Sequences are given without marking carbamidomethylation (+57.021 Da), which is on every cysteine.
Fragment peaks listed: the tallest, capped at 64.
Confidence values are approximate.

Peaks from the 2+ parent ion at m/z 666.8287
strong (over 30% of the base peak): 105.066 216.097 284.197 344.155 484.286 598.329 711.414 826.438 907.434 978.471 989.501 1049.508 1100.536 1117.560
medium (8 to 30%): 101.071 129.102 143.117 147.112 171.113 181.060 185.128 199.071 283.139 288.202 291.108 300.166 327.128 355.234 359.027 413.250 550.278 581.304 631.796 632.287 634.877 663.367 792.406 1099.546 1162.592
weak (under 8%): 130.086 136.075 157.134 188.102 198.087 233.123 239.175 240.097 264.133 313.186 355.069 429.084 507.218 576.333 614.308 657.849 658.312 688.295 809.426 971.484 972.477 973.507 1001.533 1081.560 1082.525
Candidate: SQQYDLNALH(ox)K - 75% or other - 25%
Observed mass: 1331.643 Da
Marked peaks: 147.112 y1 | 300.166 y2 | 413.250 y3 | 484.286 y4 | 598.329 y5 | 711.414 y6 | 826.438 y7 | 989.501 y8 | 1117.560 y9 | 216.097 b2 | 344.155 b3 | 507.218 b4 | 129.102 y1-H2O | 130.086 y1-NH3 | 283.139 y2-NH3 | 581.304 y5-NH3 | 971.484 y8-H2O | 972.477 y8-NH3 | 1099.546 y9-H2O | 1100.536 y9-NH3 | 550.278 y9-H2O^2 | 614.308 y10-H2O^2 | 198.087 b2-H2O | 199.071 b2-NH3 | 327.128 b3-NH3 | 188.102 a2 | 658.312 precursor-NH3^2 | 157.134 AL-CO internal | 185.128 AL internal | 101.071 imm Q | 136.075 imm Y

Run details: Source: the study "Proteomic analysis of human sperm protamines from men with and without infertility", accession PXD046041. The sample analysed here came from Homo sapiens. Hypotonic sperm lysis, reduction/alkylation, HCl acid extraction and TCA precipitation of protamines; SDS-PAGE protamine 1/2 bands digested with trypsin, chymotrypsin or elastase; nanoLC C18 30 min gradient, Orbitrap Fusion Lumos data-dependent MS/MS. Sample details: material: sperm; extract: acid-extracted protamines, gel bands of protamine 1 and 2. The digest was prepared with trypsin. MS instrument: Orbitrap Fusion Lumos.